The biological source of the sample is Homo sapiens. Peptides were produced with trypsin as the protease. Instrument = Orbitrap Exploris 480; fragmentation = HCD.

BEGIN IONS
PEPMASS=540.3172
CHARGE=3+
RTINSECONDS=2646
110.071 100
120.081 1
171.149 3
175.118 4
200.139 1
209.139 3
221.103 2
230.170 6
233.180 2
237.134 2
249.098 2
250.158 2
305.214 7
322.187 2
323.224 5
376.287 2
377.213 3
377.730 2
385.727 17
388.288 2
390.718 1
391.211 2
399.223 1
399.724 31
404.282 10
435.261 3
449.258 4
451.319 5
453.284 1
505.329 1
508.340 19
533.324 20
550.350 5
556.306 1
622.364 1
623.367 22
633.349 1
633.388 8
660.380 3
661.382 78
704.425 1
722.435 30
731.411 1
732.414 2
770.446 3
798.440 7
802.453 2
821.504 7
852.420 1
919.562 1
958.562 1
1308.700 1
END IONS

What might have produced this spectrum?
[TMTpro]-VEQHVVDGK[TMTpro] [99%]

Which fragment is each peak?
H immonium at 110.071, b3 at 661.382, b4++ at 399.724, y4 at 722.435, y3 at 623.367, b2 at 533.324, y2 at 508.340, b1 at 404.282, a3 at 633.388, b4 at 798.440, y5 at 821.504, tag ion at 305.214, y1 at 451.319, b5++ at 449.258, a4 at 770.446, HV-CO internal at 209.139, b4-NH3++ at 391.211, HV internal at 237.134, a1 at 376.287, b7++ at 556.306, y6 at 958.562, b4-H2O++ at 390.718, a2 at 505.329, y4-H2O at 704.425

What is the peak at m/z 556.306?
At m/z 556.306: b7++, corresponding to the first 7 residues (VEQHVVD), charge 2+.